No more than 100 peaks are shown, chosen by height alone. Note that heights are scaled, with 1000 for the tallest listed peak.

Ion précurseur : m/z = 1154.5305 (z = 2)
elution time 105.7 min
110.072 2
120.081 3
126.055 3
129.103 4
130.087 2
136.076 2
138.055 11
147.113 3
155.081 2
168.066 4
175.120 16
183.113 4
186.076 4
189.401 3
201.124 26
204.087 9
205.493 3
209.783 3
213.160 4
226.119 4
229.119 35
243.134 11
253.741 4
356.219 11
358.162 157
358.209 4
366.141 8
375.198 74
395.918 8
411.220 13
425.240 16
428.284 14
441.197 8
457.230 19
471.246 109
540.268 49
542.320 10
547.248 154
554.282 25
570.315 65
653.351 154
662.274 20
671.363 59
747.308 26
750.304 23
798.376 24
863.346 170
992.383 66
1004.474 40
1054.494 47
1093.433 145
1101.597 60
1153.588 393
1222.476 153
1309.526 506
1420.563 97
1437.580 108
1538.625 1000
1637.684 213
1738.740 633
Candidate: DLELVTVTQSETENSDGDAER (99%)
Formula: C92H150N26O43 | Error: +5.0 ppm | Explained intensity: 83% | Measured neutral mass: 2307.046 Da | Order not fixed by the main ion series: D1-L2, N14-S15, G17-D18, A19-E20
Ion assignments:
175.12 → y1
375.20 → y3
547.25 → y5
662.27 → y6
863.35 → y8
992.38 → y9
1093.43 → y10
1222.48 → y11
1309.53 → y12
1437.58 → y13
1538.63 → y14
1637.68 → y15
1738.74 → y16
229.12 → b2
358.16 → b3
471.25 → b4
570.32 → b5
671.36 → b6
1420.56 → y13-NH3
653.35 → b6-H2O
201.12 → a2
542.32 → a5
213.16 → internal-LV
243.13 → internal-LE
356.22 → internal-LEL

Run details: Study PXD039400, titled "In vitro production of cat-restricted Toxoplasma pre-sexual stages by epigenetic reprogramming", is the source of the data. Organisms in this study: Homo sapiens and Toxoplasma gondii RH. Recorded for this sample: strain: RH AP2XII-1 mAID / AP2XI-2 mAID; material: infected human foreskin fibroblast cells; genotype: AP2XII-1 and AP2XI-2 conditional double knockdown (auxin-inducible degron); treatment: indole-3-acetic acid (AP2 depletion); time: 48 h; medium: DMEM with 10% fetal bovine serum. Protein cleavage by trypsin. The spectra were recorded on Q Exactive HF.